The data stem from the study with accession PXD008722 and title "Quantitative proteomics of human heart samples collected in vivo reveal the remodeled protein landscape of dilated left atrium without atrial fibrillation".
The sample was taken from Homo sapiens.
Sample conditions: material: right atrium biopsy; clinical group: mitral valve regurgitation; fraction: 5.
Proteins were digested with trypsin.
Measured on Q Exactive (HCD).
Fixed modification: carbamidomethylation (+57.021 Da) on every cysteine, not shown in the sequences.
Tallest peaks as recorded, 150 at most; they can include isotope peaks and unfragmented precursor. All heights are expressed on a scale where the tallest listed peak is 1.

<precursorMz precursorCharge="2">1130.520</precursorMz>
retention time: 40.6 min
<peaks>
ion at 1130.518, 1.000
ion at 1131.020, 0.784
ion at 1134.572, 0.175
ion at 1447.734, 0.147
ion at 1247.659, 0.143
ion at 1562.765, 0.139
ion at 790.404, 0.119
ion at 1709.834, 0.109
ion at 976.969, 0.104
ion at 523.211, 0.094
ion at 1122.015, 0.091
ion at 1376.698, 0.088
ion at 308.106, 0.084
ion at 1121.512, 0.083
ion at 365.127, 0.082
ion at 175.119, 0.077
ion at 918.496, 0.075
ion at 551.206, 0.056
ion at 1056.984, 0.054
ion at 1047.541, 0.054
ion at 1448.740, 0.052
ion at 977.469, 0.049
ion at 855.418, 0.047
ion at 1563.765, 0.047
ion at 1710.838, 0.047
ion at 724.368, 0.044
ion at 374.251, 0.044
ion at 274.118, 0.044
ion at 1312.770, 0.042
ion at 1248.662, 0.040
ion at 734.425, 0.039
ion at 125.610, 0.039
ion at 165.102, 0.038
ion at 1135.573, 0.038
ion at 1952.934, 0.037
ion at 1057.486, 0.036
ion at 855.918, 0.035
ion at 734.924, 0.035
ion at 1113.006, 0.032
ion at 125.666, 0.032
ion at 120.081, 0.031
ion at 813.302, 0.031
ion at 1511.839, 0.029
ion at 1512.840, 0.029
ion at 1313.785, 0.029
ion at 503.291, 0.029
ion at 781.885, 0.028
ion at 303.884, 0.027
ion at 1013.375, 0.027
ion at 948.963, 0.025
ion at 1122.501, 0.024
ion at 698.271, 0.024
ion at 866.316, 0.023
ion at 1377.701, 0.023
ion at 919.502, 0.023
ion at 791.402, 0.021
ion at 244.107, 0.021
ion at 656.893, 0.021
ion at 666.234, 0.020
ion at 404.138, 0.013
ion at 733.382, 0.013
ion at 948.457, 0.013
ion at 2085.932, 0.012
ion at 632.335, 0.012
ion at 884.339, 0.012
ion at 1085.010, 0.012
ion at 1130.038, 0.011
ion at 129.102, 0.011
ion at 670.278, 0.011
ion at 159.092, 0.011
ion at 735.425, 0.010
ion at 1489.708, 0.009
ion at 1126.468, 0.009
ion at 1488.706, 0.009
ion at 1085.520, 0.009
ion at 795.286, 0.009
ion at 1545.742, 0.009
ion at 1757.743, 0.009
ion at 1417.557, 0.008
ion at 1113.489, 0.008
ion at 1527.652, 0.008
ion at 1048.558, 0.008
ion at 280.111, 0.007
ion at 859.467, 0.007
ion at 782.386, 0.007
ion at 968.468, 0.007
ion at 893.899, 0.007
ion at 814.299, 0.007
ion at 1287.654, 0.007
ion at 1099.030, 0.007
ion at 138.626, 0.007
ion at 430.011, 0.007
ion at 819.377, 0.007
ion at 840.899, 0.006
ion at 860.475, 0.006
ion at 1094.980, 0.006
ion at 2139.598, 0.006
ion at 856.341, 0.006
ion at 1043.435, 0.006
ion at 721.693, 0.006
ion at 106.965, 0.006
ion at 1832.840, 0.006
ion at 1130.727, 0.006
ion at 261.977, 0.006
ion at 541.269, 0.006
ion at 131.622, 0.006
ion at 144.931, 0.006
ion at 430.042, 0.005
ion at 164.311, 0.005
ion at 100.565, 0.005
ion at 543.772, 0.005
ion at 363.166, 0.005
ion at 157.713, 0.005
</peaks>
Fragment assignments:
120.081 → imm F
159.092 → imm W
175.119 → y1
244.107 → int(GW)
280.111 → a2
308.106 → b2
365.127 → b3
374.251 → y3
404.138 → int(CGW)
503.291 → y4
523.211 → a4
551.206 → b4
632.335 → y5
670.278 → a5
698.271 → b5
724.368 → y13 2+
733.382 → y6
781.885 → y14 2+
782.386 → y14 2+ isotope
790.404 → y7
791.402 → y7 isotope
795.286 → b6-H2O
813.302 → b6
814.299 → b6 isotope
855.418 → y15 2+
855.918 → y15 2+ isotope
856.341 → a7
884.339 → b7
918.496 → y8
919.502 → y8 isotope
948.457 → y16 2+
948.963 → y16 2+ isotope
976.969 → y17 2+
977.469 → y17 2+ isotope
1013.375 → b8
1047.541 → y9
1056.984 → y18 2+
1057.486 → y18 2+ isotope
1121.512 → precursor-H2O 2+
1122.015 → precursor-H2O 2+ isotope
1126.468 → b9
1130.518 → precursor 2+
1131.020 → precursor 2+ isotope
1134.572 → y10
1135.573 → y10 isotope
1247.659 → y11
1248.662 → y11 isotope
1376.698 → y12
1377.701 → y12 isotope
1447.734 → y13
1448.740 → y13 isotope
1527.652 → b13
1545.742 → y14-NH3
1562.765 → y14
1563.765 → y14 isotope
1709.834 → y15
1710.838 → y15 isotope
1757.743 → b15
1952.934 → y17
2085.932 → b18
Putative peptide: FCGWFDAELSEKGTEEAKR (prob. 0.99)
Calculated mass: 2259.0266 Da | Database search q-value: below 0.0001 | Order taken from the database: A17-K18